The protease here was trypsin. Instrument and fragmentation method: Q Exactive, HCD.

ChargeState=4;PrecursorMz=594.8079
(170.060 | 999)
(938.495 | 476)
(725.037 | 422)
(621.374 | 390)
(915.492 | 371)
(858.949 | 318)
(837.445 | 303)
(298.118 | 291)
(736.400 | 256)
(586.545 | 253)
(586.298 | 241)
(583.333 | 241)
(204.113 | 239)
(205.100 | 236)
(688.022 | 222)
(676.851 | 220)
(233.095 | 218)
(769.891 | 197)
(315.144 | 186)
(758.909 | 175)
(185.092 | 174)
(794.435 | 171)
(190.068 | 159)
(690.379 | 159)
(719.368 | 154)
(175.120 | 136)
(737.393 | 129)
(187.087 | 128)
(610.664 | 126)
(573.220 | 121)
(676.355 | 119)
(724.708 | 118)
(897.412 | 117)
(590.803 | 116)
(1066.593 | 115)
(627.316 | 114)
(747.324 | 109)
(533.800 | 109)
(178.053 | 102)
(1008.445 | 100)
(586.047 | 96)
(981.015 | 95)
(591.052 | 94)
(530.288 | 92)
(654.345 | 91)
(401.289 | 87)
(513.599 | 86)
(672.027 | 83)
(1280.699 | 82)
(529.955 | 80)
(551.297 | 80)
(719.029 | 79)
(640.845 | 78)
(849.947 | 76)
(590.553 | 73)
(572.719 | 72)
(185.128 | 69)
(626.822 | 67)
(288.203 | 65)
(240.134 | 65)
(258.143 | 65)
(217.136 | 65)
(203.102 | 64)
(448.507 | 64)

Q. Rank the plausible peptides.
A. WQTMIEAHVDVKTTDGYLLR (confidence 0.99)

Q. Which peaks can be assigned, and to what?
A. 175.120 y1 | 185.092 int. TT-H2O | 203.102 int. TT | 205.100 int. TM-CO | 233.095 int. TM | 288.203 y2 | 298.118 b2-NH3 | 315.144 b2 | 401.289 y3 | 529.955 y14+++ | 530.288 y14+++ M+1 | 533.800 y9++ | 583.333 y10++ | 590.553 prec-NH3++++ | 590.803 prec-NH3++++ M+1 | 591.052 prec-NH3++++ M+2 | 610.664 y16+++ | 621.374 y5 | 640.845 y11++ | 654.345 y17+++ | 688.022 y18+++ | 690.379 y12++ | 719.368 y6-NH3 | 736.400 y6 | 758.909 y13++ | 794.435 y14++ | 837.445 y7 | 849.947 y15-H2O++ | 858.949 y15++ | 915.492 y16++ | 938.495 y8 | 981.015 y17++ | 1066.593 y9 | 1280.699 y11